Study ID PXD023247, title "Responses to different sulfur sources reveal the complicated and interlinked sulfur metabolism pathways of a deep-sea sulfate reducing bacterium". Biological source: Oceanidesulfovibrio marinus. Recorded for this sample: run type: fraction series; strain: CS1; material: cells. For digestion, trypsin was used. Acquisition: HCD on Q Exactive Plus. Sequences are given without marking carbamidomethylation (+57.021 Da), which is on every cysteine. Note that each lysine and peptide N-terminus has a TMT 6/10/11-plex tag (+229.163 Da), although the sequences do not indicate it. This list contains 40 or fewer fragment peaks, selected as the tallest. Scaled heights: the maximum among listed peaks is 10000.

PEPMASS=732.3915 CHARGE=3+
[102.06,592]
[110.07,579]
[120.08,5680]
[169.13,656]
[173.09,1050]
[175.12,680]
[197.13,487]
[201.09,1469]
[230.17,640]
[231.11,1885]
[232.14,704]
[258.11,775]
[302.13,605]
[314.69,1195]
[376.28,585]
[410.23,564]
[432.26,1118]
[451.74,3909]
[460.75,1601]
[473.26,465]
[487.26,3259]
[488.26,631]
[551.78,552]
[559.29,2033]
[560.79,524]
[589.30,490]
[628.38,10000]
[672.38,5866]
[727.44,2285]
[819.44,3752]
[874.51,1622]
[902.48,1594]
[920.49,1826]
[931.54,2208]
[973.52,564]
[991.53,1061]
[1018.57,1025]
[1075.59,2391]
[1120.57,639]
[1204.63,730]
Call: EEALFTAEGSGFVPVSLGR
Confidence: almost certain
Also possible: none close
Chemical formula: C96[13C]4H156N23[15N]O31
Monoisotopic mass: 2194.1473 Da
Precursor mass error: +2.4 ppm
Share of listed intensity explained: 79%
Residues the ladder does not order: E1-E2, P14-V15, S16-L17
Matched peaks: 628.38 [y6], 672.38 [b4], 120.08 [Imm-F], 819.44 [b5], 1075.59 [y11], 727.44 [y7], 931.54 [y9], 559.29 [b3], 920.49 [b6], 874.51 [y8], 902.48 [b6-H2O], 201.09 [int EA], 314.69 [y6^2+], 432.26 [y4], 991.53 [b7], 173.09 [int TA], 1018.57 [y10], 258.11 [int AEG], 1204.63 [y12], 232.14 [y2], 175.12 [y1], 169.13 [int VP-CO], 230.17 [tag ion], 1120.57 [b8], 488.26 [b2], 302.13 [int TAE], 102.06 [Imm-E], 973.52 [b7-H2O], 197.13 [int VP]